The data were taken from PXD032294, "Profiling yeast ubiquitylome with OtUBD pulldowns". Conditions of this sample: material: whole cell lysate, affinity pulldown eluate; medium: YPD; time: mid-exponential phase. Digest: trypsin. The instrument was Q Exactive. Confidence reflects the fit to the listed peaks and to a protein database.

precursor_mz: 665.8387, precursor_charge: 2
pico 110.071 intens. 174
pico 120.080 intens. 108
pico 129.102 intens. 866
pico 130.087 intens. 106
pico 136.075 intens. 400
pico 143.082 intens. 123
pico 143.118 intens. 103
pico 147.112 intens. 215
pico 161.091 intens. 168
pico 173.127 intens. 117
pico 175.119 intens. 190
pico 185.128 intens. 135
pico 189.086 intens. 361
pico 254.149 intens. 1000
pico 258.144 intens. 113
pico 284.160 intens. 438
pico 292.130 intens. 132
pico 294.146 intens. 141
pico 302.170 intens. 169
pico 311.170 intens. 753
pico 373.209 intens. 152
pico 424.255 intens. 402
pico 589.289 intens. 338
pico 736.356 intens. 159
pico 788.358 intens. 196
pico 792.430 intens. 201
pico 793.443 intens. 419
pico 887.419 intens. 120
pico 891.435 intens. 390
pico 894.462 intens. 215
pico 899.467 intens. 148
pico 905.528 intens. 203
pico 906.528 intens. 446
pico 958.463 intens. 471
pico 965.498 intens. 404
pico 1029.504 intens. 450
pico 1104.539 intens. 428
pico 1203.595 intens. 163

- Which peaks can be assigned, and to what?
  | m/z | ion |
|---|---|
| 147.11 | y1 |
| 294.15 | y2 |
| 788.36 | y6 |
| 887.42 | y7 |
| 958.46 | y8 |
| 1029.50 | y9 |
| 189.09 | b2 |
| 302.17 | b3 |
| 373.21 | b4 |
| 129.10 | y1-H2O |
| 130.09 | y1-NH3 |
| 894.46 | y8-CH4SO |
| 965.50 | y9-CH4SO |
| 284.16 | b3-H2O |
| 161.09 | a2 |
| 110.07 | H immonium |

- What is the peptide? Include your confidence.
  TSIAAVEDHIM[+15.9949]K
Certainty: 99%